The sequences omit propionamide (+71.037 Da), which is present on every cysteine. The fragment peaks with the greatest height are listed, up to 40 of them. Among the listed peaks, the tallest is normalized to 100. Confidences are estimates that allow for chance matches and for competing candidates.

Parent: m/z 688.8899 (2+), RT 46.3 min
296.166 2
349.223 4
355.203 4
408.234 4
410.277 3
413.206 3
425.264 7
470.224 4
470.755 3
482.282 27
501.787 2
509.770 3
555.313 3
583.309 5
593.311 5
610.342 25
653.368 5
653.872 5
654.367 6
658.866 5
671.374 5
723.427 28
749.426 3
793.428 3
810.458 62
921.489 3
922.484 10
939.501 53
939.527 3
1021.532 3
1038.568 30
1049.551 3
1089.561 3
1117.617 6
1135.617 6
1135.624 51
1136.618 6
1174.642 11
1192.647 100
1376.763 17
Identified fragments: 425.264 = y3 +HLR, 482.282 = y4 +G, 610.342 = y5 +Q, 723.427 = y6 +L, 810.458 = y7 +S, 939.501 = y8 +E, 1038.568 = y9 +V, 1135.624 = y10 +P, 1192.647 = y11 +G, 653.368 = y12(2+) +L, 1089.561 = b11, 408.234 = y3-NH3, 593.311 = y5-NH3, 793.428 = y7-NH3, 921.489 = y8-H2O, 1117.617 = y10-H2O, 1174.642 = y11-H2O, 749.426 = b8-H2O, 1376.763 = p, 413.206 = internal-PVES, 653.872 = y12(2+) isotope, 1136.618 = y10 isotope
Possible sequences: {"ALGPVESLQGHLR": 0.99}
Chemical formula: C60H101N19O18; Backbone bonds with an ion: 11 of 12; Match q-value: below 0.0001; Source protein: Lethal(2) giant larvae protein homolog 1 (LLGL1, Q15334); Organism: Homo sapiens; Order not fixed by the main ion series: L12-R13

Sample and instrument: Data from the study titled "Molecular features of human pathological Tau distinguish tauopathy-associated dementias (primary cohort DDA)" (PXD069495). The sample was prepared from Homo sapiens. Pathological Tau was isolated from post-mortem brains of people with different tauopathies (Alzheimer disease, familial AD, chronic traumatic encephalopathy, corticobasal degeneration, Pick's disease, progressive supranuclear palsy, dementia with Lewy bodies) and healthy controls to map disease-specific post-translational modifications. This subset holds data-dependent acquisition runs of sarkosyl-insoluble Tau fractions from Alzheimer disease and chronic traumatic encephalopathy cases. Sample conditions: material: cerebral cortex; clinical group: chronic traumatic encephalopathy; extract: sarkosyl-insoluble fraction. Proteolysis was carried out with trypsin. What were the spectra measured on? timsTOF Pro.